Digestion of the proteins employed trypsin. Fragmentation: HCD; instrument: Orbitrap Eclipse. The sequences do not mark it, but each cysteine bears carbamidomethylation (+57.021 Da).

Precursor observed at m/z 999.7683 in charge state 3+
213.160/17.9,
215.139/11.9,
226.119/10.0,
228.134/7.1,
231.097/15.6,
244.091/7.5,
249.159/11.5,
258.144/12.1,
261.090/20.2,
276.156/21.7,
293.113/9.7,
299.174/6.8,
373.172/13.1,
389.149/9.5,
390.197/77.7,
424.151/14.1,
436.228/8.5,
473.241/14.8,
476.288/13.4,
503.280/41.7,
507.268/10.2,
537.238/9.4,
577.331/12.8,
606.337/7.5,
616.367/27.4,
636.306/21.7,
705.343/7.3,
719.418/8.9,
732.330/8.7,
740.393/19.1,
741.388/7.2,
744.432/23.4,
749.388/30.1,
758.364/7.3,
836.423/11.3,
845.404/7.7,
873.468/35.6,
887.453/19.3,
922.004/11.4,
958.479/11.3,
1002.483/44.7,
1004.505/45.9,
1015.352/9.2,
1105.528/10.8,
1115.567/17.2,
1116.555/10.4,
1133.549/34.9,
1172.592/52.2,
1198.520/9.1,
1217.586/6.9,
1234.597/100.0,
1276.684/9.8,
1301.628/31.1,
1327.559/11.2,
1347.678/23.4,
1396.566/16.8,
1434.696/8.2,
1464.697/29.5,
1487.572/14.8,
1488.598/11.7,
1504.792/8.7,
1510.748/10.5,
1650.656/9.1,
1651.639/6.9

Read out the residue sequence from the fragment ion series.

Neutral mass 2996.283 Da (precursor m/z 999.7683, 3+).

In the y series, reading runs from the C-terminus and begins at water plus a proton (19.018):
y2 276.156: +257.138 = a gap that could be E + K, or R + T
y3 390.197: +114.041 = N
y4 503.280: +113.083 = L/I
y5 616.367: +113.087 = L/I
y6 744.432: +128.065 = Q
y7 873.468: +129.036 = E
y8 1004.505: +131.037 = M
y9 1133.549: +129.044 = E
y10 1234.597: +101.048 = T
y11 1347.678: +113.081 = L/I
y12 1510.748: +163.070 = Y
The gap from the last y ion to the whole peptide (MH+) is 1486.54, which corresponds to unidentified residues

The b ladder begins at 1.007 (a proton) and is read from the N-terminus:
b2 213.160: +212.153 = a gap that could be L/I + V
b4 473.241: +260.081 = a gap that could be E + M
b5 636.306: +163.065 = Y
b6 749.388: +113.082 = L/I
b7 836.423: +87.035 = S
b? 1198.520: +362.097 = unidentified residues
b? 1327.559: +129.039 = E
b? 1487.572: +160.013 = C(+57.02)

These singly charged ions give only part of the sequence: [gap 212.153][gap 260.081]YLS[gap 362.097]ECYLTEMEQLLN[gap 257.138]. L = Leu or Ile.

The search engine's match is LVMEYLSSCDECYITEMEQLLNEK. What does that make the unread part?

The gap of 212.153 is LV, calculated 212.152.
The gap of 260.081 is ME, calculated 260.083.
The gap of 362.097 is SC[Carbamidomethyl]D, calculated 362.090.
The gap of 257.138 is EK, calculated 257.138.
Total: 2996.316 Da calculated, 2996.283 Da from the precursor.

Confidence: good
Interpreted peaks:
276.156 y2
390.197 y3
503.280 y4
616.367 y5
744.432 y6
873.468 y7
1004.505 y8
1133.549 y9
1234.597 y10
1347.678 y11
1510.748 y12
213.160 b2
473.241 b4
636.306 b5
749.388 b6
836.423 b7
1198.520 b10
1327.559 b11
1487.572 b12
1650.656 b13
258.144 y2-H2O
373.172 y3-NH3
1217.586 y10-NH3
228.134 internal LN
231.097 internal TE
244.091 internal NE
261.090 internal ME
293.113 internal EY
389.149 internal MEQ
424.151 internal MEY
537.238 internal MEYL
Looks chimeric with: TLSSSTQASIEIDSLYEGIDFYTSITR, 3+, precursor 999.81. Ions: b2 215.139, y5 577.331, b7 705.343, y6 740.393, y8 1002.483, y9 1115.567, y10 1172.592, y11 1301.628, y12 1464.697